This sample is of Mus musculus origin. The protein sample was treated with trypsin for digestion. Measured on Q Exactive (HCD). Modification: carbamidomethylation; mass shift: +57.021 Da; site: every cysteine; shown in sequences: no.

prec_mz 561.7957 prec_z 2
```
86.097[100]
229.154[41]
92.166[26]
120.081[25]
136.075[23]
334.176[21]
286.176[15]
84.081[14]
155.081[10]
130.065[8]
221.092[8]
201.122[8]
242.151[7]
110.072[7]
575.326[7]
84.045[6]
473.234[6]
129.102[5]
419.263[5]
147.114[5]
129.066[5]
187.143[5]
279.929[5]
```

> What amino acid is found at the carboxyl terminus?
Leucine or isoleucine, i.e. L/I.

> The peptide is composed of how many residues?
Its length is 10 residues.

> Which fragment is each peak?
229.154 -> y2 +PL, 286.176 -> y3 +G, 221.092 -> b2 +YG, 334.176 -> b3 +I, 155.081 -> internal GP, 242.151 -> internal LQ, 84.045 -> immonium Q-NH3, 86.097 -> immonium L/I, 120.081 -> immonium F, 136.075 -> immonium Y

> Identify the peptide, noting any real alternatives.
#1 YGILQFDGPL: 99%